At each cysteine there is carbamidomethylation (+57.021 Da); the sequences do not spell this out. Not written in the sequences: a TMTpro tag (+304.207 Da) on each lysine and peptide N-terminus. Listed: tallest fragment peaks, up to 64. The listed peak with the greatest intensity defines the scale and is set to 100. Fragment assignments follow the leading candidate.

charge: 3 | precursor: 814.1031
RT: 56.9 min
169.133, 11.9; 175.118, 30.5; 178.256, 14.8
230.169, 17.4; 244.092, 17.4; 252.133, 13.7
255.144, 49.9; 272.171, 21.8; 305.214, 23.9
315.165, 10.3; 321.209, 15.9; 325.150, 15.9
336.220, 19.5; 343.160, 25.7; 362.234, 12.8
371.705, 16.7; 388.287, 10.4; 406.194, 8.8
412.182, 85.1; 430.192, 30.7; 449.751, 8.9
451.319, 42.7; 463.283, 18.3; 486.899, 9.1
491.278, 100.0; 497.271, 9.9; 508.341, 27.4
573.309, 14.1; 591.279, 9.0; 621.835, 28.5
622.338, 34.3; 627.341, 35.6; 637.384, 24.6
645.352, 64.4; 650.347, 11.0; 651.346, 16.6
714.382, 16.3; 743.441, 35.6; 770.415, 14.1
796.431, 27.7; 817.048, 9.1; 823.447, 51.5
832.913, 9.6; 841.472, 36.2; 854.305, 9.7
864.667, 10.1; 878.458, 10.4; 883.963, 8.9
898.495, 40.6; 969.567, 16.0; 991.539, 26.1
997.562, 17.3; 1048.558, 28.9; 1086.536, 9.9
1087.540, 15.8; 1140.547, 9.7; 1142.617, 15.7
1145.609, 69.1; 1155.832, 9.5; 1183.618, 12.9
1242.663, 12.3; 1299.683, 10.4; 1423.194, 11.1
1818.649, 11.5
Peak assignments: none made
Peptide candidates: unknown
Neutral mass: 2439.287 Da

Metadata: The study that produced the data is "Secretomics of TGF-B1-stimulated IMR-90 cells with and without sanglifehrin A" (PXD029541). The sample was sourced from Homo sapiens. The study asks whether the natural product sanglifehrin A, which targets the collagen chaperone cyclophilin B, reduces collagen secretion by activated myofibroblasts. The secreted proteins of TGF-beta1-stimulated IMR-90 lung fibroblasts, with and without sanglifehrin A, were profiled by TMT-labelled quantitative proteomics. Each run holds a fraction of one multiplexed pool. The sample: strain: IMR-90; material: lung fibroblast culture supernatant (secretome); method: TMT multiplexed, Orbitrap Fusion Lumos; extract: tryptic peptides. Digest: trypsin.